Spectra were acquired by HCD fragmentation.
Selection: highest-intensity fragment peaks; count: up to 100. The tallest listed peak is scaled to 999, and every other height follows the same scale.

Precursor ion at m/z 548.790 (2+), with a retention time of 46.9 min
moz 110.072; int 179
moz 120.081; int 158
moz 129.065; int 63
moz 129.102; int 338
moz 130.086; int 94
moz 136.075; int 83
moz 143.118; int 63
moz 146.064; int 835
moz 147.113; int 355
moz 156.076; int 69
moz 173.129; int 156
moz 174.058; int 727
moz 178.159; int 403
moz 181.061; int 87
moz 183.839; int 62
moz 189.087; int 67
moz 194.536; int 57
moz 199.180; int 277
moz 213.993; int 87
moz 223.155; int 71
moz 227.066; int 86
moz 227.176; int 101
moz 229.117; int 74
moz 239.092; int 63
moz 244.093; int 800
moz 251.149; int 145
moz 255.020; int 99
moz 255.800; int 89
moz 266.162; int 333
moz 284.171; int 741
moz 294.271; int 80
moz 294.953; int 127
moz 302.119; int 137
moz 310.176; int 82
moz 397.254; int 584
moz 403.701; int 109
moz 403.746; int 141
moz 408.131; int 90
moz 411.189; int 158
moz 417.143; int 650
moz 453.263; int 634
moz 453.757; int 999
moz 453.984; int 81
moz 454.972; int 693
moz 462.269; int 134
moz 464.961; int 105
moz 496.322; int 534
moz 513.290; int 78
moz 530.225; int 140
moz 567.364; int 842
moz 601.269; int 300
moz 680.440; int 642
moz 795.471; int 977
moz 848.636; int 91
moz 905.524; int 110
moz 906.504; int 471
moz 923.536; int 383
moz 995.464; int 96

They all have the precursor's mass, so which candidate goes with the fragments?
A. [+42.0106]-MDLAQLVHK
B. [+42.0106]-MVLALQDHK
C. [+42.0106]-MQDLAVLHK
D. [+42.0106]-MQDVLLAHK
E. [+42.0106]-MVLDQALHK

Option C. Looking at matched b and y ions, we get 7 for A, 5 for B, 14 for C, 9 for D and 6 for E.

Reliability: very likely, 90%
Assignments:
* 110.072 = imm H
* 129.102 = y1-18
* 130.086 = y1-17
* 146.064 = a1
* 147.113 = y1
* 174.058 = b1
* 223.155 = int(LH-28)
* 229.117 = int(DL)
* 244.093 = int(QD)
* 251.149 = int(LH)
* 266.162 = y2-18
* 284.171 = y2
* 302.119 = b2
* 397.254 = y3
* 417.143 = b3
* 453.263 = y8-18^2+
* 453.757 = y8-17^2+
* 462.269 = y8^2+
* 496.322 = y4
* 530.225 = b4
* 567.364 = y5
* 601.269 = b5
* 680.440 = y6
* 795.471 = y7
* 905.524 = y8-18
* 906.504 = y8-17
* 923.536 = y8